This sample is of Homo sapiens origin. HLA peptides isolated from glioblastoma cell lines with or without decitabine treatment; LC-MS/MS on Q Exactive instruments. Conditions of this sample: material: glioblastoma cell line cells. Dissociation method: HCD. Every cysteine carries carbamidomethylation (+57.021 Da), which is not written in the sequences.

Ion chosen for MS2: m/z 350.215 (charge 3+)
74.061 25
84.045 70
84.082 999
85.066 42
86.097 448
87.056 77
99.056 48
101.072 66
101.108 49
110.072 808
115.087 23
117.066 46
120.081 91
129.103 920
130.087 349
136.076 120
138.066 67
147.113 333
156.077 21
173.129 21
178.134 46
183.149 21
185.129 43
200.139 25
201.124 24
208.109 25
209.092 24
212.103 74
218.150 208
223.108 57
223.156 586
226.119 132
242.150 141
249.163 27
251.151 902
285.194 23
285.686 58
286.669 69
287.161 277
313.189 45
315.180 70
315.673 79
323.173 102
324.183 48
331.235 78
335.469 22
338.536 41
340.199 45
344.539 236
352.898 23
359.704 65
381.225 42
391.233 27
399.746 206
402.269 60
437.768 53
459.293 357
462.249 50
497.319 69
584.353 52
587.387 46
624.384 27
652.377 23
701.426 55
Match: HLPNKGALAK [very strong, 99%]
Molecular formula: C47H81N15O12 | Share of listed intensity explained: 85% | Cleavages seen: 8 of 9 | Neutral mass: 1047.623 Da | Stretches of unproven order: H1-L2
Fragment assignments: y1++ = 74.061, imm K-NH3 = 84.082, imm L/I = 86.097, imm N = 87.056, imm K = 101.108, imm H = 110.072, y1-H2O = 129.103, y1-NH3 = 130.087, y1 = 147.113, AL internal = 185.129, y2-H2O = 200.139, y2-NH3 = 201.124, PN internal = 212.103, y2 = 218.150, a2 = 223.156, GAL internal = 242.150, b2 = 251.151, y6-NH3++ = 285.686, b5-H2O++ = 286.669, b5-NH3++ = 287.161, GALA internal = 313.189, b6-H2O++ = 315.180, b6-NH3++ = 315.673, b6++ = 324.183, y3 = 331.235, PNK internal = 340.199, prec-NH3+++ = 344.539, b7++ = 359.704, y8-NH3++ = 391.233, y8++ = 399.746, y4 = 402.269, y5 = 459.293, b4 = 462.249, y6 = 587.387, y7 = 701.426